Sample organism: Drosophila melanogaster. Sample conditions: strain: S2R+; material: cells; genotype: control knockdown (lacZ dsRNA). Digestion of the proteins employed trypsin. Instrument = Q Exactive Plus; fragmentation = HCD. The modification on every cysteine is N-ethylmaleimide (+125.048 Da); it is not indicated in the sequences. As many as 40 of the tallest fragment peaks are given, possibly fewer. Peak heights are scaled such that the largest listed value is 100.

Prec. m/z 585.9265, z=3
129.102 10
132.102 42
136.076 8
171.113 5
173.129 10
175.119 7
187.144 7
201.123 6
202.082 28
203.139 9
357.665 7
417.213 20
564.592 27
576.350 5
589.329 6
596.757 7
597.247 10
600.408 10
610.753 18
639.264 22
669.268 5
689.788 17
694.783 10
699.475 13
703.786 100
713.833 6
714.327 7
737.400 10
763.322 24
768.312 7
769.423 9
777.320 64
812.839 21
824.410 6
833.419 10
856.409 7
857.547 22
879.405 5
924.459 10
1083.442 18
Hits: {"RPCDLEEDHGEFAI": "secure"}
Mods: only the fixed ones
Precursor mass error: +0.4 ppm
Intensity explained: 50%
Bond coverage: 7 of 13
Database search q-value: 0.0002
Protein match: procollagen-proline 4-dioxygenase (PH4alphaEFB, Q9VA69)
Fragment assignments: 703.786 b11²⁺; 777.320 b12²⁺; 132.102 y1; 639.264 b10²⁺; 812.839 b13²⁺; 1083.442 b8; 610.753 b9²⁺; 597.247 b4; 694.783 b11-H2O²⁺; 203.139 y2; 768.312 b12-H2O²⁺